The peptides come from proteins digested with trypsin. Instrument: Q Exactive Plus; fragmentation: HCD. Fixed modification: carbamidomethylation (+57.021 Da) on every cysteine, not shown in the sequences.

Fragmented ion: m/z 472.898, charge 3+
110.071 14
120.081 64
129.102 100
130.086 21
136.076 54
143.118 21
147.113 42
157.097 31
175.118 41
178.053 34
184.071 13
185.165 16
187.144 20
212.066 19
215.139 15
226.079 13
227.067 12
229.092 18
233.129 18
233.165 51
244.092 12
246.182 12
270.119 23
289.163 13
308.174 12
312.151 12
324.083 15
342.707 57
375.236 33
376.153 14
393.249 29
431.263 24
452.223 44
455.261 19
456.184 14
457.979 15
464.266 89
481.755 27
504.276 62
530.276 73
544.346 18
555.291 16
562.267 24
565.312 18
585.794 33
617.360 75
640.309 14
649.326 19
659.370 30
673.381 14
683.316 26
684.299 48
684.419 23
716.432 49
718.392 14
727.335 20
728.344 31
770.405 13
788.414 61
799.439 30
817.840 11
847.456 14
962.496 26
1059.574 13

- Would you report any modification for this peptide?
  Negative.

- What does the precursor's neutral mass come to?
  The expression (m/z − 1.00728) × 3 evaluates to 1415.672 Da.

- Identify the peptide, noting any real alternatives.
  #1 NNEPYDYKFVK (prob. 0.99)

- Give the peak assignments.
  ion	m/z
imm F	120.08
y1-H2O	129.10
y1-NH3	130.09
imm Y	136.08
y1	147.11
b2-NH3	212.07
b2	229.09
y2	246.18
y5^2+	342.71
y3-H2O	375.24
PYD internal	376.15
y3	393.25
y7^2+	481.76
y8^2+	530.28
y9-H2O^2+	585.79
y5	684.42
y6	799.44
y7	962.50

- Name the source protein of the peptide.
  Kynurenine--oxoglutarate transaminase 3 (KYAT3, Q6YP21), residues 389 to 399.